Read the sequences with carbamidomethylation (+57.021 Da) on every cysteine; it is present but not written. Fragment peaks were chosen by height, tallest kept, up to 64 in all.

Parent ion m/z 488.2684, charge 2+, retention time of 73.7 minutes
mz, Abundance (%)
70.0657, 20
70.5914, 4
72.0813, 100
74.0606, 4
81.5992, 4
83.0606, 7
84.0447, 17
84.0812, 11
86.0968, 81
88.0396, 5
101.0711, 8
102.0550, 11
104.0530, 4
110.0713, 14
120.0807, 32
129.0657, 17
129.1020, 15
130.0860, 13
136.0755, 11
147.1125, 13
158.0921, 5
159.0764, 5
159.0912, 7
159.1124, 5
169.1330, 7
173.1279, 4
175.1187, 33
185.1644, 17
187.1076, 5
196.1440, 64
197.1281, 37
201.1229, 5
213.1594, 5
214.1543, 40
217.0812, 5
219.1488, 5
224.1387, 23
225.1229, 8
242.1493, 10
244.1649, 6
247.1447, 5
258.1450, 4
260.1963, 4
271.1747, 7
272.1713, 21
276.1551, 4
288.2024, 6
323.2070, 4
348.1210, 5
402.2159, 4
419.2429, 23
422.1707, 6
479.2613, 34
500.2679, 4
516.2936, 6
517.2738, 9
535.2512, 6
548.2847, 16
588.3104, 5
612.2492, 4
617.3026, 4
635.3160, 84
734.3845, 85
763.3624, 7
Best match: QIVSEMLR
Probability correct: 0.99
Other contenders: n/a
Chemical formula: C41H74N12O13S
Monoisotopic mass: 974.5219 Da
Precursor error: +0.4 ppm
Cleavages seen: 6 of 7
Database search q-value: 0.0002
Protein match: AP-2 complex subunit alpha-1 (Ap2a1, P17426)
Residues: 404-411
Order taken from the database: Q1-I2
Peaks accounted for: 72.0813 is V immonium, 734.3845 is y(6)+, 635.3160 is y(5)+, 86.0968 is L/I immonium, 214.1543 is a(2)+, 479.2613 is parent-H2O++, 175.1187 is y(1)+, 419.2429 is y(3)+, 224.1387 is b(2)-H2O+, 185.1644 is internal IV-CO, 84.0447 is E-H2O immonium, 548.2847 is y(4)+, 102.0550 is E immonium, 242.1493 is b(2)+, 101.0711 is a(1)+, 225.1229 is b(2)-NH3+, 271.1747 is y(2)-NH3+, 288.2024 is y(2)+, 187.1076 is internal VS, 217.0812 is internal SE, 158.0921 is y(1)-NH3+, 159.1124 is internal VS-CO, 348.1210 is internal SEM, 213.1594 is internal IV, 104.0530 is M immonium, 323.2070 is b(3)-H2O+, 402.2159 is y(3)-NH3+, 617.3026 is y(5)-H2O+

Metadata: Sample: Mus musculus. Conditions of this sample: genotype: wild type. Protein cleavage by trypsin. The peptide ions were fragmented by HCD; the mass spectrometer was Q Exactive Plus.